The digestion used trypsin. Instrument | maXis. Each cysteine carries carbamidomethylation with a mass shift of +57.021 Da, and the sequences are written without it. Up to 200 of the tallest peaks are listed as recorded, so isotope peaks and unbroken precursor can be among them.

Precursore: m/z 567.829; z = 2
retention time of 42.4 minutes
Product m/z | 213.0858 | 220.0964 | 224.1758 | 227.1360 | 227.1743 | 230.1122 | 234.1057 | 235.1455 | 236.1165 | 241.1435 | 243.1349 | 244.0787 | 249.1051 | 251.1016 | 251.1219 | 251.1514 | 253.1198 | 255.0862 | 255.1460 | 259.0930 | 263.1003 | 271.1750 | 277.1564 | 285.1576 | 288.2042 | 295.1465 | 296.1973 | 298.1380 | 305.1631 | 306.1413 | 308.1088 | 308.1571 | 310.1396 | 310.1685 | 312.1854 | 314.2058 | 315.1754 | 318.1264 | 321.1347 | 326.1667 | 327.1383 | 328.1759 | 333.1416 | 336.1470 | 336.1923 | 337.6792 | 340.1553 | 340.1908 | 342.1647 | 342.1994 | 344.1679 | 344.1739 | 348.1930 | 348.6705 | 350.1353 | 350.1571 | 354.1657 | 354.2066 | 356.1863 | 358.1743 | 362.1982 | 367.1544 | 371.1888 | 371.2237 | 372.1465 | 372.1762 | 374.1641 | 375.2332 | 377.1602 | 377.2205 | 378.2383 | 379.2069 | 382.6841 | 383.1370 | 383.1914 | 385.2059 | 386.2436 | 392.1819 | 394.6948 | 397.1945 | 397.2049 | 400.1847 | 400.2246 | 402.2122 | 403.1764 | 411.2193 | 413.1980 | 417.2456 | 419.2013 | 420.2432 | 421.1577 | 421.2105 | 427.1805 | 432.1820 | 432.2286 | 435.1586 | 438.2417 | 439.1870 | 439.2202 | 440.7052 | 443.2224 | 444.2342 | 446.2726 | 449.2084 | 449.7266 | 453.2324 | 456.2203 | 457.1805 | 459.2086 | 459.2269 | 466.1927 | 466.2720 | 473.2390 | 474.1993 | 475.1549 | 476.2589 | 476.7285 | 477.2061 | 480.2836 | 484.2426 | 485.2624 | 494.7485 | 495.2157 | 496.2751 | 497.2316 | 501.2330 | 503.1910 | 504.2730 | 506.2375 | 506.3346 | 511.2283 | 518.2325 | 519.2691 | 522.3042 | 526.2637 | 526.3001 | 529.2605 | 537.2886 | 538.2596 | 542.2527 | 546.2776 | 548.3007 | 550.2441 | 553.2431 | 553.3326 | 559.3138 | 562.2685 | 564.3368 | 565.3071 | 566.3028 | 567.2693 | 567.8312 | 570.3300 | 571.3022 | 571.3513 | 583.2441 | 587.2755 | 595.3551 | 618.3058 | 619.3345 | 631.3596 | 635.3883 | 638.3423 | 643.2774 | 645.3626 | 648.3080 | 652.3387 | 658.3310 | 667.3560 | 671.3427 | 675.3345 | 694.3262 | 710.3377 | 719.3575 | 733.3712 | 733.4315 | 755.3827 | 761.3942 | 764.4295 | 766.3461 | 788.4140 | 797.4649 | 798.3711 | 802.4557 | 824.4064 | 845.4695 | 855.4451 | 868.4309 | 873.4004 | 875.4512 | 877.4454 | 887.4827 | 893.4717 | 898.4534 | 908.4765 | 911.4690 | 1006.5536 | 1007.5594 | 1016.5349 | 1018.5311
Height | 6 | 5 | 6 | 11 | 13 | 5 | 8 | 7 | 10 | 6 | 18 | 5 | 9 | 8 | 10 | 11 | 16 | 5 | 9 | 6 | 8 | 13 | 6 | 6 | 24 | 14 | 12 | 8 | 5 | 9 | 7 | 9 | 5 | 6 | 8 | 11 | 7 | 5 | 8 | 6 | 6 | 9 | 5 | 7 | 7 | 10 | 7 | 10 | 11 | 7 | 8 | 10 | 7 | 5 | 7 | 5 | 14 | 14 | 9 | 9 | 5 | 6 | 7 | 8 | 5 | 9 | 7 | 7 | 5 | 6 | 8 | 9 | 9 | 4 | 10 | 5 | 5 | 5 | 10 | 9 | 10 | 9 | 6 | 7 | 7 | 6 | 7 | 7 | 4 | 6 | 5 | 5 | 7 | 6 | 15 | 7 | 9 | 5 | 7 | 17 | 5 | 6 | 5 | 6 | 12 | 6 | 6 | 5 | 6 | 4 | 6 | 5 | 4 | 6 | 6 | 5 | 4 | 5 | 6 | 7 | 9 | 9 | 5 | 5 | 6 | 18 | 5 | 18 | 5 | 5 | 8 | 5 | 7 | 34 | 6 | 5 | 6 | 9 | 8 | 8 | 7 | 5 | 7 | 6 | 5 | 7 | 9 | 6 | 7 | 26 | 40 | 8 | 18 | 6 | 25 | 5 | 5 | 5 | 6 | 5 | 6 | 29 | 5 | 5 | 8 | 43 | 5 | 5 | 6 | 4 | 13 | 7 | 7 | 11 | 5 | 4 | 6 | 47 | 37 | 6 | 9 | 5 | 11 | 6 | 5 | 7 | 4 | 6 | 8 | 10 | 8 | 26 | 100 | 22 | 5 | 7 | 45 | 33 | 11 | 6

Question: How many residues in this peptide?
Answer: 9 residues long.

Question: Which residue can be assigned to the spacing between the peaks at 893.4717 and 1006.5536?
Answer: Taking the difference yields 113.0819, in agreement with leucine or isoleucine (L/I), residue mass 113.0841.

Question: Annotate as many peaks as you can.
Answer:
y(2) +LR: 288.2042
y(3) +S: 375.2332
y(4) +F: 522.3042
y(5) +L: 635.3883
y(6) +E: 764.4295
y(7) +E: 893.4717
y(8) +L: 1006.5536
b(3) +KLE: 371.2237
y(2)-NH3: 271.1750
y(7)-H2O: 875.4512
y(7)-H2O^2: 438.2417
b(2)-H2O: 224.1758
b(3)-NH3: 354.2066
precursor-NH3^2: 559.3138
precursor^2: 567.8312
LFS internal: 348.1930
LEE-H2O internal: 354.1657
LEE internal: 372.1762
LEEL internal: 485.2624
y(8) 13C: 1007.5594

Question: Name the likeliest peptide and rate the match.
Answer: KLEELFSLR (99%)

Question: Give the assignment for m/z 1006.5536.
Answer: Assignment for m/z 1006.5536: y(8), i.e. the last 8 residues (LEELFSLR), charge 1+.